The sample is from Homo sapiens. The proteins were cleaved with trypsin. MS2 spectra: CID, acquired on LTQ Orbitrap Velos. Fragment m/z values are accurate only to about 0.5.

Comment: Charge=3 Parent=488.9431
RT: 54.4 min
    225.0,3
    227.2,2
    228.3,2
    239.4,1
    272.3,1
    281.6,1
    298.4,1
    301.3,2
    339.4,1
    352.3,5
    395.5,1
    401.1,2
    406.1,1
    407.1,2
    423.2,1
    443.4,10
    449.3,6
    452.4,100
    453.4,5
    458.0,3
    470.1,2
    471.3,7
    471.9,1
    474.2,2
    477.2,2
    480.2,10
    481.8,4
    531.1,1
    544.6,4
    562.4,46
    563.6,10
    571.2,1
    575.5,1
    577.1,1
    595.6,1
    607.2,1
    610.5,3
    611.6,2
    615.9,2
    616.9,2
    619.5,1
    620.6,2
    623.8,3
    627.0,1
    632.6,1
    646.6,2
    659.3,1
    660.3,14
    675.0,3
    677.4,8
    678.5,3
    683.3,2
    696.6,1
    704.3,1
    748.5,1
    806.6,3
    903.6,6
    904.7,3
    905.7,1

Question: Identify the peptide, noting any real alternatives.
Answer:
1. HTLPLPEGFQVVK [0.99]

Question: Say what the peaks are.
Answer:
620.6  y5
677.4  y6
903.6  y8
452.4  y8++
352.3  b3
449.3  b4
562.4  b5
610.5  b11++
443.4  y8-H2O++
660.3  b12++ or y6-NH3
678.5  y6 13C
904.7  y8 13C

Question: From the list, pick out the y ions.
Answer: y5, y6 and y8.

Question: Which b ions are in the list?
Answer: b3, b4, b5 and b11.

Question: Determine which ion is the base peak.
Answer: m/z: 452.4 | Ion: y8++ | Description: the last 8 residues (PEGFQVVK), charge 2+